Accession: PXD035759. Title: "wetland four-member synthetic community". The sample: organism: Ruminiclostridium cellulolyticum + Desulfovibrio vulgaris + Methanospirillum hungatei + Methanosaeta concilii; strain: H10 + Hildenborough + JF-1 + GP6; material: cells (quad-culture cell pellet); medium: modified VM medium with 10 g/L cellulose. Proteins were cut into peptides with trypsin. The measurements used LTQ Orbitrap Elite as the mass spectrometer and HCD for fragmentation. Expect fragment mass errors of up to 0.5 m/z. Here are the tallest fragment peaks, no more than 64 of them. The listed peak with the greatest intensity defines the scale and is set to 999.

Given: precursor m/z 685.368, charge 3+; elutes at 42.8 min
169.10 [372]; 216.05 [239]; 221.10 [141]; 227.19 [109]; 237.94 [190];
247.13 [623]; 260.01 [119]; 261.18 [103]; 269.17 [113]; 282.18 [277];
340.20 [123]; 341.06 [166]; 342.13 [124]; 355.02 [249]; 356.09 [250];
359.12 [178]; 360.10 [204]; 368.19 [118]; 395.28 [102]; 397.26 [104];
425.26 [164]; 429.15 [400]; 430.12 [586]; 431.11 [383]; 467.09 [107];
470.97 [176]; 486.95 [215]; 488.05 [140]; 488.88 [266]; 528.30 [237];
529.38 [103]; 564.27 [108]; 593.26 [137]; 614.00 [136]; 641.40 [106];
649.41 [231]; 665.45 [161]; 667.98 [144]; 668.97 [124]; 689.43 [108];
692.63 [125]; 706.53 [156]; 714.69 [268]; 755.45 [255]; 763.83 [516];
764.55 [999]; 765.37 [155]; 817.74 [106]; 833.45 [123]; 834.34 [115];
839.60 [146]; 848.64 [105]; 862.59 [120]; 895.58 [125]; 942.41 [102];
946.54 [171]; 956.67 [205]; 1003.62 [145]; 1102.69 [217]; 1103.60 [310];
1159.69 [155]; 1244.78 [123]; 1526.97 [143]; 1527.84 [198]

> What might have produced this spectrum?
AAYSSGKPAIGVGPGNVPAIID, secure, 99%

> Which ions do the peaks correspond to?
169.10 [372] ?; 216.05 [239] ?; 221.10 [141] ?; 227.19 [109] ?; 237.94 [190] ?;
247.13 [623] y2; 260.01 [119] ?; 261.18 [103] ?; 269.17 [113] ?; 282.18 [277] ?;
340.20 [123] ?; 341.06 [166] ?; 342.13 [124] ?; 355.02 [249] ?; 356.09 [250] ?;
359.12 [178] ?; 360.10 [204] y3; 368.19 [118] ?; 395.28 [102] ?; 397.26 [104] ?;
425.26 [164] ?; 429.15 [400] ?; 430.12 [586] ?; 431.11 [383] ?; 467.09 [107] ?;
470.97 [176] ?; 486.95 [215] ?; 488.05 [140] ?; 488.88 [266] ?; 528.30 [237] y5;
529.38 [103] y5 13C; 564.27 [108] ?; 593.26 [137] ?; 614.00 [136] ?; 641.40 [106] ?;
649.41 [231] ?; 665.45 [161] b7; 667.98 [144] ?; 668.97 [124] ?; 689.43 [108] ?;
692.63 [125] ?; 706.53 [156] ?; 714.69 [268] b16++; 755.45 [255] ?; 763.83 [516] b17++;
764.55 [999] ?; 765.37 [155] ?; 817.74 [106] ?; 833.45 [123] b9; 834.34 [115] ?;
839.60 [146] ?; 848.64 [105] ?; 862.59 [120] ?; 895.58 [125] y9; 942.41 [102] ?;
946.54 [171] b10; 956.67 [205] y20++; 1003.62 [145] b11; 1102.69 [217] b12; 1103.60 [310] ?;
1159.69 [155] b13; 1244.78 [123] ?; 1526.97 [143] b17; 1527.84 [198] ?

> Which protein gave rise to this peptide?
Aldehyde-alcohol dehydrogenase (Ccel_3198, B8I0G2, Ruminiclostridium cellulolyticum), residues 204 to 225.

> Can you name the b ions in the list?
b7, b9, b10, b11, b12, b13, b16 and b17.

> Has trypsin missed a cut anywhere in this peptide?
It has none.

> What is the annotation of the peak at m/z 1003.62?
The m/z 1003.62 peak is b11, meaning the first 11 residues (AAYSSGKPAIG), charge 1+.